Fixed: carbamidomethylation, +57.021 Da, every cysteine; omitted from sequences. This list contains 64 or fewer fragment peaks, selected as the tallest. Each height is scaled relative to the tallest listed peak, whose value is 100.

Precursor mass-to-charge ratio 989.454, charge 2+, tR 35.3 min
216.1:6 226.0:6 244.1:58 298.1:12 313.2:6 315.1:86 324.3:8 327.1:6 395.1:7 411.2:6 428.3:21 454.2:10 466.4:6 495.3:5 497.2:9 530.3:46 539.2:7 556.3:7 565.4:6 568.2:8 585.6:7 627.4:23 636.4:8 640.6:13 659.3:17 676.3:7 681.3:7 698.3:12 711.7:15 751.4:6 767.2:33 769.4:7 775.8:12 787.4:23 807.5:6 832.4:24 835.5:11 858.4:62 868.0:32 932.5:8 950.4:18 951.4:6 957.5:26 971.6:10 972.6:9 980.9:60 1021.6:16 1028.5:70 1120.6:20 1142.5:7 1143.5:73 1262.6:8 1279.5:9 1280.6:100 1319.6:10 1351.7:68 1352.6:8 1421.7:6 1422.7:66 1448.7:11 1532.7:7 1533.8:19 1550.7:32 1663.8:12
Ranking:
1. NEAIQAAHDAVAQEGQCR[Label:13C(6)15N(4)], 0.99
Mods: a heavy SILAC label on R18; Elemental formula: C72[13C]6H126N24[15N]4O30S; Backbone bonds with an ion: 13 of 17; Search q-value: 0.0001; Protein match: Ubiquitin carboxyl-terminal hydrolase isozyme L1 (UCHL1, P09936)
Matched peaks:
ion	m/z
a2	216.1
b2	244.1
b3-NH3	298.1
b3	315.1
b4-NH3	411.2
b4	428.3
y4	530.3
b5-NH3	539.2
b5	556.3
b6	627.4
y5	659.3
y12++	676.3
b7-NH3	681.3
b7	698.3
y13++	711.7
y6-H2O	769.4
y14++	775.8
y6	787.4
a8	807.5
y15++	832.4
b8	835.5
y7	858.4
y16++	868.0
b9	950.4
b9 M+1	951.4
y8	957.5
precursor-H2O++	980.9
b10	1021.6
y9	1028.5
b11	1120.6
y10	1143.5
y11-H2O	1262.6
y11	1280.6
b13	1319.6
y12	1351.7
y12 M+1	1352.6
y13	1422.7
b14	1448.7
y14-H2O	1532.7
y14-NH3	1533.8
y14	1550.7
y15	1663.8

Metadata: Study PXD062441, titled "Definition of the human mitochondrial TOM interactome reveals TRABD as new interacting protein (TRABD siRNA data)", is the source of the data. Organism of origin: Homo sapiens. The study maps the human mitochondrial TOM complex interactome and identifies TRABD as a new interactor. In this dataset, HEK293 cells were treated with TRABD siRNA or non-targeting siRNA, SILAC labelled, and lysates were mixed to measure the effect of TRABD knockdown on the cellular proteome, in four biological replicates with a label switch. Sample conditions: strain: HEK293 Flp-In T-REx; material: whole cell lysate; medium: SILAC DMEM high glucose with 10% dialyzed FBS; time: 72 h after siRNA transfection; silac mix: TRABD siRNA versus non-targeting siRNA. Digestion: trypsin. Spectra were acquired by HCD fragmentation; the instrument was Orbitrap Ascend. Fragments were measured at unit resolution, so match them within 0.5 m/z.